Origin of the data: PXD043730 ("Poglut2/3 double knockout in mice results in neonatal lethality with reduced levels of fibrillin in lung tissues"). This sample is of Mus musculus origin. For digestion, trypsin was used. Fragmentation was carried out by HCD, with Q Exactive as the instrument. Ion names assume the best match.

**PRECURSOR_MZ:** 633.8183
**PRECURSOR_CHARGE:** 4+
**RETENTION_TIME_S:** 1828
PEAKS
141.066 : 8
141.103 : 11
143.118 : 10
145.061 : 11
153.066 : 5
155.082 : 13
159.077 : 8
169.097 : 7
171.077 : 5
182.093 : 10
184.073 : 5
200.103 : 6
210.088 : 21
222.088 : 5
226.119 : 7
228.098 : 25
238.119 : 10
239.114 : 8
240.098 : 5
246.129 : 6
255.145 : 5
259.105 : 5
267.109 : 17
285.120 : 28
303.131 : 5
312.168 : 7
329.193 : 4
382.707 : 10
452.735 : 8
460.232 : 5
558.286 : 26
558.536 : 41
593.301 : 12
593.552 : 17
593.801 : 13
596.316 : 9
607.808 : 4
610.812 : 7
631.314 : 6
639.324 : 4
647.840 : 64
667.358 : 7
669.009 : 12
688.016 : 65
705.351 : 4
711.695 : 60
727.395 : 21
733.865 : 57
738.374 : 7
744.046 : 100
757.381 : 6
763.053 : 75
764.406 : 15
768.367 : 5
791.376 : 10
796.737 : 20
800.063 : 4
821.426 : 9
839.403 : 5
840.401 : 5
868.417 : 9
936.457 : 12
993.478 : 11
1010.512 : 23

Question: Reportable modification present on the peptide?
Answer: Affirmative: deamidation on N12.

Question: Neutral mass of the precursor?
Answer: 2531.244 Da, i.e. (m/z − 1.00728) × 4.

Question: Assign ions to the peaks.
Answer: {"744.046": "y23+++", "763.053": "y24+++", "688.016": "y21+++", "647.840": "y13++", "711.695": "y22+++", "733.865": "y15++", "285.120": "b4-H2O+", "228.098": "b3-H2O+", "1010.512": "y10+", "727.395": "y7+", "796.737": "y25+++", "155.082": "int GP", "669.009": "y20+++", "993.478": "y10-NH3+", "141.103": "int PA-CO", "145.061": "b2+", "791.376": "y16++", "868.417": "y18++", "159.077": "int TG", "141.066": "int TG-H2O", "226.119": "int GPA", "312.168": "y3-NH3+", "169.097": "int PA", "631.314": "y19+++", "303.131": "b4+", "255.145": "y2-NH3+", "840.401": "y8-NH3+ M+1", "460.232": "y4+", "839.403": "y8-NH3+", "639.324": "y13-NH3++", "329.193": "y3+", "705.351": "y14++"}

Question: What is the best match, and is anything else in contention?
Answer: GSTGPAGIRGPN(deam)GDAGRPGEPGLMGPR
Confidence: very high
Not ruled out: none in contention

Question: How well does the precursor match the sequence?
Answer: Since the calculated m/z is 633.8148, the error works out to +5.6 ppm.